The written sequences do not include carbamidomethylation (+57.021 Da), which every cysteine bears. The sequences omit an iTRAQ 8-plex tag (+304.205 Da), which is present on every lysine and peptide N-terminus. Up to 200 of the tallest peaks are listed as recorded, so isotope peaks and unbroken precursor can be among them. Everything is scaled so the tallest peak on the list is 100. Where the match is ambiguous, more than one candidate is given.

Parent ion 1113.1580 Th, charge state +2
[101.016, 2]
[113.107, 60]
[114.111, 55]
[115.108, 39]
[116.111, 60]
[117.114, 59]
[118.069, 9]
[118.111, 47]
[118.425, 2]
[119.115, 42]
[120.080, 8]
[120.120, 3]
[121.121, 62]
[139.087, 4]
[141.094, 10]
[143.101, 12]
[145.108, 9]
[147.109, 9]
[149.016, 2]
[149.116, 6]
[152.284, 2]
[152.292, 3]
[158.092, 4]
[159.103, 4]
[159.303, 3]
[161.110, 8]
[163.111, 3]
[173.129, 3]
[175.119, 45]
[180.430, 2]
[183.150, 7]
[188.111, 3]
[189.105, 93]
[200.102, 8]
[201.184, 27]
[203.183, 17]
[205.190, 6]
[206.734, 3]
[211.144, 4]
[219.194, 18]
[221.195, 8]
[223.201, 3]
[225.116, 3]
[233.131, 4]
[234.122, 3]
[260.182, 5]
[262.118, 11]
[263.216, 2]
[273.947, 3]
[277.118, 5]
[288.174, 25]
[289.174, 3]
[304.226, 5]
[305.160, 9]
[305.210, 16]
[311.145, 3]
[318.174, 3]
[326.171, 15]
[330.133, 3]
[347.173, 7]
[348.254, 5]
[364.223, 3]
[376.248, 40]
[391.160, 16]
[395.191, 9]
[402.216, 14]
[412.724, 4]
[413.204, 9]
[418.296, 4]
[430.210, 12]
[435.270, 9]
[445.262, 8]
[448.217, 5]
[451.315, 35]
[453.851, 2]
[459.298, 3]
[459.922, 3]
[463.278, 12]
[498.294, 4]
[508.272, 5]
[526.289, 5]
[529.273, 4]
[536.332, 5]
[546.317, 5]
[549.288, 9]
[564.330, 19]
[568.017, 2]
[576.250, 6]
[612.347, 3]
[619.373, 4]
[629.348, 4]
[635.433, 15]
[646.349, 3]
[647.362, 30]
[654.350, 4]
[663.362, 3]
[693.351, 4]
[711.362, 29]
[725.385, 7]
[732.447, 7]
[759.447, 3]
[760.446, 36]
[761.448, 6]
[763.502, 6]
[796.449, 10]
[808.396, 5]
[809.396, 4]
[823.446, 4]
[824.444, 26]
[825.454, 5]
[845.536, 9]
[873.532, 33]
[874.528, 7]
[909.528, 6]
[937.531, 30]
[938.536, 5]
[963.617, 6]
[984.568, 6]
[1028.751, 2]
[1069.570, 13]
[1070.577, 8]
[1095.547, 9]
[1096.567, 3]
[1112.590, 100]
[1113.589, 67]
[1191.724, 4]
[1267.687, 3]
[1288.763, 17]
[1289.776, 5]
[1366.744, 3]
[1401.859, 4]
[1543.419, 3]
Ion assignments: 113.107 (reporter) | 114.111 (reporter) | 115.108 (reporter) | 116.111 (reporter) | 117.114 (reporter) | 118.111 (reporter) | 119.115 (reporter) | 120.120 (reporter) | 121.121 (reporter) | 305.210 (cleaved tag) | 326.171 (internal-PLD) | 348.254 (a1) | 376.248 (b1) | 413.204 (internal-PLDS) | 445.262 (b2-18) | 451.315 (y1) | 463.278 (b2) | 526.289 (internal-PLDSL) | 536.332 (a3) | 546.317 (b3-18) | 564.330 (b3) | 635.433 (y3) | 647.362 (b4-64) | 693.351 (b4-18) | 711.362 (b4) | 760.446 (b5-64) | 761.448 (b5-64 isotope) | 763.502 (y4) | 796.449 (a5) | 824.444 (b5) | 825.454 (b5 isotope) | 873.532 (b6-64) | 874.528 (b6-64 isotope) | 909.528 (a6) | 937.531 (b6) | 938.536 (b6 isotope) | 963.617 (y6) | 1191.724 (y8) | 1288.763 (y9) | 1289.776 (y9 isotope) | 1401.859 (y10)
Putative peptide: ASTM[+15.9949]LLPLDSLQALK
Confidence: high
Modifications: oxidation on M4
Formula: C85[13C]14H173N23[15N]2O29S
Monoisotopic mass: 2224.2962 Da
Bonds covered: 11 of 14
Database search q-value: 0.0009
Order not shown by the fragments: L8-D9, S10-L11, A13-L14

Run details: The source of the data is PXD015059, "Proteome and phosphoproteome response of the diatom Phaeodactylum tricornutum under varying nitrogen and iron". Sample origin: Phaeodactylum tricornutum. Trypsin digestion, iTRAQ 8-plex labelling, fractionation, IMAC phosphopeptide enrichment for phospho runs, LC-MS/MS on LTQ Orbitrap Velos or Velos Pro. Recorded for this sample: material: cells. The protease here was trypsin. Which instrument? LTQ Orbitrap Velos.